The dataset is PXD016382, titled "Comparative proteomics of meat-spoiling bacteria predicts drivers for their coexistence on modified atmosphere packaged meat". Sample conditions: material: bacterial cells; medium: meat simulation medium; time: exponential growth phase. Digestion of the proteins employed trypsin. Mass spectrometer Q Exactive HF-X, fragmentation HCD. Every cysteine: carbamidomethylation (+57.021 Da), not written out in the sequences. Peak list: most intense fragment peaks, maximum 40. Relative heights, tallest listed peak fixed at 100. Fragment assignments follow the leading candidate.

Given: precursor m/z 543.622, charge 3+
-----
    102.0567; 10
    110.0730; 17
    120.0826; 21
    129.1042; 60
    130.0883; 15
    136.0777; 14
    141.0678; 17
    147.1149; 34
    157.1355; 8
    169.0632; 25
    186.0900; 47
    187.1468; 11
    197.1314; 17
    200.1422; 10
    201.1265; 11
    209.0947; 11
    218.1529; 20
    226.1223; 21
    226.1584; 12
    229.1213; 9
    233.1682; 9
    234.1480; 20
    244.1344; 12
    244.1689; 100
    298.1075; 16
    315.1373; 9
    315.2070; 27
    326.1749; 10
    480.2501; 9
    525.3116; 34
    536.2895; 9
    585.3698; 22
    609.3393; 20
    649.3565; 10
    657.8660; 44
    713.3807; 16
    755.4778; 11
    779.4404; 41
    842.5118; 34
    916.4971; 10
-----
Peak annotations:
147.1149 → y1
234.1480 → y2
779.4404 → y7
916.4971 → y8
609.3393 → y11^2+
657.8660 → y12^2+
186.0900 → b2
315.1373 → b3
129.1042 → y1-H2O
130.0883 → y1-NH3
649.3565 → y12-NH3^2+
713.3807 → y13-H2O^2+
169.0632 → b2-NH3
298.1075 → b3-NH3
536.2895 → PSLTH internal
102.0567 → imm. E
110.0730 → imm. H
120.0826 → imm. F
Best candidate: ANEPSLTHPTFSISK (99%)
Modified residues: none
Theoretical neutral mass: 1627.8206 Da
Explained intensity: 50%